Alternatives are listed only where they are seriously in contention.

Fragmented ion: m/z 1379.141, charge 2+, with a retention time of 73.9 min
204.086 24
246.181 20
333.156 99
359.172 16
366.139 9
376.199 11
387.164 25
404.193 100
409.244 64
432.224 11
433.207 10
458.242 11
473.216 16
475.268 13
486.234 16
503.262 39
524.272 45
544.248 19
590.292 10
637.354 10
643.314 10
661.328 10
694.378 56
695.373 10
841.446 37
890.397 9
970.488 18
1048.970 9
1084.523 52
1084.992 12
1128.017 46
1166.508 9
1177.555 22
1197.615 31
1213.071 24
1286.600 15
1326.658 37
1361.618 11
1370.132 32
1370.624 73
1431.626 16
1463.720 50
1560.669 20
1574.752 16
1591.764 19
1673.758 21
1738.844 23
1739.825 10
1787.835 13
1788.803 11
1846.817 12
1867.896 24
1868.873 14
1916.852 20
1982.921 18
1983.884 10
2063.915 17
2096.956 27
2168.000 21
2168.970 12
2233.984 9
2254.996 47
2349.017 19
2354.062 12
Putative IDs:
1. ANFAVSANDEFQHELNEFGLDYVK - 0.99
Modifications: none | Intensity explained: 86% | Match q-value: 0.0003 | Protein's organism: Psylliodes chrysocephalus | Observed mass: 2756.267 Da | Stretches of unproven order: A1-N2, V23-K24
Explained peaks: 246.181: y2; 409.244: y3; 524.272: y4; 637.354: y5; 694.378: y6; 841.446: y7; 970.488: y8; 1084.523: y9; 1197.615: y10; 1326.658: y11; 1463.720: y12; 1591.764: y13; 1738.844: y14; 1867.896: y15; 1982.921: y16; 2096.956: y17; 1048.970: y17^2; 2168.000: y18; 2254.996: y19; 1128.017: y19^2; 2354.062: y20; 1177.555: y20^2; 1213.071: y21^2; 1286.600: y22^2; 333.156: b3; 404.193: b4; 503.262: b5; 590.292: b6; 661.328: b7; 890.397: b9; 1166.508: b11; 1431.626: b13; 1560.669: b14; 1673.758: b15; 1916.852: b17; 2063.915: b18; 2349.017: b21; 1574.752: y13-NH3; 387.164: b4-NH3; 486.234: b5-NH3; 643.314: b7-H2O; 376.199: a4; 475.268: a5; 1370.132: precursor-H2O^2; 1370.624: precursor-NH3^2; 432.224: int. NFAV; 433.207: int. FGLD

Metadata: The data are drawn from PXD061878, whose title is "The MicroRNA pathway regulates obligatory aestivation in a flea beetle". Organism of origin: Psylliodes chrysocephalus. Sample details: material: whole body, adult females (pool of 4). The sample was digested using trypsin. Acquired on Q Exactive with HCD.